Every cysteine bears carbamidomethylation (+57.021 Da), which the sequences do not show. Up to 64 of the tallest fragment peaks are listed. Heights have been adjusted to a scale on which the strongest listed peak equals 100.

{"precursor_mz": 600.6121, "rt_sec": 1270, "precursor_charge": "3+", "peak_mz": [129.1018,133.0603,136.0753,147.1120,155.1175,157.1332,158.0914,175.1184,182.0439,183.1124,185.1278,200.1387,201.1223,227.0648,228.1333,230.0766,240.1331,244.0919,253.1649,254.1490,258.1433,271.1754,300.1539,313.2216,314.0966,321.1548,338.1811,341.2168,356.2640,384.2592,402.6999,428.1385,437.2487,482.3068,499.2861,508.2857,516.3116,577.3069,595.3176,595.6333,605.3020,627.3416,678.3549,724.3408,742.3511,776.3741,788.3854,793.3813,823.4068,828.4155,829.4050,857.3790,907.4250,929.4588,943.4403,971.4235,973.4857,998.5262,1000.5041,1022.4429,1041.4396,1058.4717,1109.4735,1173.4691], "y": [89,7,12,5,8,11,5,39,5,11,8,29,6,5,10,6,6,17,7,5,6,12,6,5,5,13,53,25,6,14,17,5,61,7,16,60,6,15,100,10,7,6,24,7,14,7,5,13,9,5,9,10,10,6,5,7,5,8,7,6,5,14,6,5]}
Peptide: AKALDQSDNDM[Oxidation]SAVYR [0.98]
Elemental formula: C73H118N22O29S; Monoisotopic mass: 1798.8156 Da; Precursor mass error: -0.6 ppm; Explained intensity: 71%; Bonds covered: 13 of 15; Protein: Cytokine-like nuclear factor N-PAC (GLYR1, Q49A26); Location: 534-549; Order taken from the database: A1-K2, S7-D8
Fragment assignments:
136.0753 immonium Y
157.1332 int(AL-CO)
158.0914 y1-NH3
175.1184 y1
183.1124 b2-NH3
185.1278 int(AL)
200.1387 b2
230.0766 int(DN)
240.1331 int(SAV-H2O)
244.0919 int(DQ)
253.1649 b3-H2O
254.1490 b3-NH3
258.1433 int(SAV)
271.1754 b3
300.1539 int(ALD)
313.2216 int(KAL)
321.1548 y2-NH3
338.1811 y2
356.2640 a4
384.2592 b4
437.2487 y3
499.2861 b5
508.2857 y4
577.3069 y5-H2O
595.3176 y5
627.3416 b6
678.3549 y6-CH4SO
724.3408 y6-H2O
742.3511 y6
793.3813 y7-CH4SO
829.4050 b8
857.3790 y7
907.4250 y8-CH4SO
943.4403 b9
971.4235 y8
1022.4429 y9-CH4SO
1041.4396 b10-NH3
1058.4717 b10
1173.4691 y10

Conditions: The sample under study is from Homo sapiens. Recorded for this sample: clinical group: histologically normal; time: fetal; material: testis; extract: basic reversed-phase peptide fractionation; method: basic reversed-phase fractionation, LTQ Orbitrap Elite; fraction: 29. Proteolytic enzyme: trypsin. Fragmentation by HCD.